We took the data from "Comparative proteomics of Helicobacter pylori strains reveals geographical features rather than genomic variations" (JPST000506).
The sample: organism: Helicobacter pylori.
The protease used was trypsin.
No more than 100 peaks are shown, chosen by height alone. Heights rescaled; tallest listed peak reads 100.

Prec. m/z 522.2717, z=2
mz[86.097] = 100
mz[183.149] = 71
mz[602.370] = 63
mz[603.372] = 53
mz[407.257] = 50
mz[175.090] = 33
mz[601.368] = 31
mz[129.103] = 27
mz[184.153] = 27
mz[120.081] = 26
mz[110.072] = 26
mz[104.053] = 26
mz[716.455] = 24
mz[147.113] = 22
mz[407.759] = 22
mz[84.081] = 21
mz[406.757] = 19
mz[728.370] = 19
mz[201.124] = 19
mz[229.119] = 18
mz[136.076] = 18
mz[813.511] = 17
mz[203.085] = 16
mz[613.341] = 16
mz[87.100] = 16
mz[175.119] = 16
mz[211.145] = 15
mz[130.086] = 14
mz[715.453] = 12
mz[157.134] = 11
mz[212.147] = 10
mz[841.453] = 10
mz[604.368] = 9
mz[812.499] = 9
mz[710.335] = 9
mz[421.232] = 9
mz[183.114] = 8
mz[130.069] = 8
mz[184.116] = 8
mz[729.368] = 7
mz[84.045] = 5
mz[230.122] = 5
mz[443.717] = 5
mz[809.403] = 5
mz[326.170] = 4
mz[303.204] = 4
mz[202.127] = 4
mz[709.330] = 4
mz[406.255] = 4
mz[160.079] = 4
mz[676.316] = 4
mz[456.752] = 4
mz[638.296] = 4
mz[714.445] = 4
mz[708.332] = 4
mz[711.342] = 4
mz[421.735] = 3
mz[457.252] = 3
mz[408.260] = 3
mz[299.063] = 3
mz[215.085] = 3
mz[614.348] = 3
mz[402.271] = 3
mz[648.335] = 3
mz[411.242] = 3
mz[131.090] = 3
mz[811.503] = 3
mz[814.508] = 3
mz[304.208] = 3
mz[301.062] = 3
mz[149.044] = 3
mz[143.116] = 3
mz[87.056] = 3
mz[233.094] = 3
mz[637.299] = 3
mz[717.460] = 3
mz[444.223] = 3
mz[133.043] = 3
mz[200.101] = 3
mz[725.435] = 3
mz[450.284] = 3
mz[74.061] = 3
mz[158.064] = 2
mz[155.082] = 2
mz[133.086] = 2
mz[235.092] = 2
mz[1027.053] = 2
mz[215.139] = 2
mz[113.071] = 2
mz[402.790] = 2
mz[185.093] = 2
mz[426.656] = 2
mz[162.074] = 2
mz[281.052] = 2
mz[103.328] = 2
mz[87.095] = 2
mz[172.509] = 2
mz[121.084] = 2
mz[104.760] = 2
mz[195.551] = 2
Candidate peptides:
- MALDYFKR | 99%
Mods: none
Precursor error: +1.8 ppm
Bond coverage: 6 of 7
Fragment ions: 84.081: K-NH3 immonium, 86.097: L/I immonium, 87.100: L/I immonium iso1, 104.053: M immonium, 120.081: F immonium, 121.084: F immonium iso1, 136.076: Y immonium, 175.090: a2, 175.119: y1, 203.085: b2, 421.232: y6++, 421.735: y6++ iso1, 450.284: y3, 456.752: y7++, 457.252: y7++ iso1, 613.341: y4, 614.348: y4 iso1, 728.370: y5, 729.368: y5 iso1, 841.453: y6